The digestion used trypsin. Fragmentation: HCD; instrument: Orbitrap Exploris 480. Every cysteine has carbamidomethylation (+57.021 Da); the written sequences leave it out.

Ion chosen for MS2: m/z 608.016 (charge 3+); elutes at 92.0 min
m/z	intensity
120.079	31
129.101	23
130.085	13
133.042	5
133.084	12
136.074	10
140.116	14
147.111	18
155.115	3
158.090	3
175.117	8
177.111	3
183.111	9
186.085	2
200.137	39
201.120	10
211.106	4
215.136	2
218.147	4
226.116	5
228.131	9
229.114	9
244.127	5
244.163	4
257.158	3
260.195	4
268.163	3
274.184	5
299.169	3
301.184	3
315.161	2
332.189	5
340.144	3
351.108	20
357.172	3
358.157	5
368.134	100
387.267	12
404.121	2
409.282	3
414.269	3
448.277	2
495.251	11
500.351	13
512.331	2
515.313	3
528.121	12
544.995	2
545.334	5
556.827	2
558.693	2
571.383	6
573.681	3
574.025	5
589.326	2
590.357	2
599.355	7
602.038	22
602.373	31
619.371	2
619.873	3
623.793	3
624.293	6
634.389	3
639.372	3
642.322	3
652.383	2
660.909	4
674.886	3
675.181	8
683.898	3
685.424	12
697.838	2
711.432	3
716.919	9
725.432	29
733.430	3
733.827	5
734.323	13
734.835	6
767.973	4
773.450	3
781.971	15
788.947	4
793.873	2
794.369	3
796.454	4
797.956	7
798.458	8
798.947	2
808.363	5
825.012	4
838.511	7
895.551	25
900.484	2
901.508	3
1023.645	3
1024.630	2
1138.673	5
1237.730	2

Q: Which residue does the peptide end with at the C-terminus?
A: Lysine, i.e. K.

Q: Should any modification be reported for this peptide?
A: None to report.

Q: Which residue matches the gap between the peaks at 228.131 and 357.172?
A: The spacing of 129.041 matches glutamate (E), whose residue mass is 129.043.

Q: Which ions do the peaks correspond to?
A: y1 +K (147.111), y2 +P (244.163), y3 +G (301.184), y4 +L (414.269), y5 +T (515.313), y7 +GL (685.424), y9 +PL (895.551), y9^2 (448.277), y10 +K (1023.645), y10^2 (512.331), y11 +D (1138.673), y12 +V (1237.730), y12^2 (619.371), y13^2 +E (683.898), y14^2 +V (733.430), y15^2 +E (797.956), b2 +NI (228.131), b3 +E (357.172), y1-H2O (129.101), y1-NH3 (130.085), y13-H2O^2 (674.886), y15-H2O^2 (788.947), b2-NH3 (211.106), b3-NH3 (340.144), a2 (200.137), int. PLG (268.163), int. EVE (358.157), y12^2+i (619.873), y15^2+i (798.458)

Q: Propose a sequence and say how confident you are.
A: NIEVEVDKPLGLTLGPK (confident, 99%)

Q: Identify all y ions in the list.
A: y1, y2, y3, y4, y5, y7, y9, y10, y11, y12, y13, y14 and y15.